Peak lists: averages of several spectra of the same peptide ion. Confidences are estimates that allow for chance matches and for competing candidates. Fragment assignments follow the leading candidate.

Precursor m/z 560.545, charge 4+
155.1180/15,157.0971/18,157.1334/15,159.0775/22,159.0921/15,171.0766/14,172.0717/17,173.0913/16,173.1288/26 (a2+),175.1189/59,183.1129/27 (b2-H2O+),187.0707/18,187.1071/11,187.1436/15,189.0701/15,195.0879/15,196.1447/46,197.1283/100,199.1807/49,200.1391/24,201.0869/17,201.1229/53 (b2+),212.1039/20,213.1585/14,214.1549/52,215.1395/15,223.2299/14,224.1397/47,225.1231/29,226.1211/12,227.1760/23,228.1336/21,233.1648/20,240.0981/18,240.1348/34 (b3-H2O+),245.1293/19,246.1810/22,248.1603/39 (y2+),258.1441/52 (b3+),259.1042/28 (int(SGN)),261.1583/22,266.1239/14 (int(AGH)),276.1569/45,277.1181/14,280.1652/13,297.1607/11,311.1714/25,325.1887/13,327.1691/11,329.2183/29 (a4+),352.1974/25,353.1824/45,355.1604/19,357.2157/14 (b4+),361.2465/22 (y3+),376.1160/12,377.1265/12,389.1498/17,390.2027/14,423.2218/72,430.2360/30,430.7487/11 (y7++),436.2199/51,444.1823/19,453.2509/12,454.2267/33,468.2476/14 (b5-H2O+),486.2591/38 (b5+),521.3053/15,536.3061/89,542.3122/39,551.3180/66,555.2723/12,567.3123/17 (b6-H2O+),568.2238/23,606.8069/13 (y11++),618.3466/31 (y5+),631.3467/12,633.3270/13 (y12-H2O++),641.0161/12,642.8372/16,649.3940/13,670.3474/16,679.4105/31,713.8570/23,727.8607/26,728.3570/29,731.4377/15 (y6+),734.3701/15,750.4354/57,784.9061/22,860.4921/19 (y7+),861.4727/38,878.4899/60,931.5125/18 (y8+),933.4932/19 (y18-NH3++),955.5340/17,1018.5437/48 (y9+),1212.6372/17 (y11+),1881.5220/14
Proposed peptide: LSGVEVSGNLAGHSAEIEQLTK, 99%
Modified residues: none
Chemical formula: C95H159N27O35
Monoisotopic mass: 2238.1492 Da
Matched intensity: 24%
Backbone bonds with an ion: 12 of 21
Residues whose order the peaks leave open: L1-S2, V6-A11, G12-H13, E18-Q19, T21-K22

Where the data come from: Sample from Escherichia coli. Ion dissociation was performed by HCD.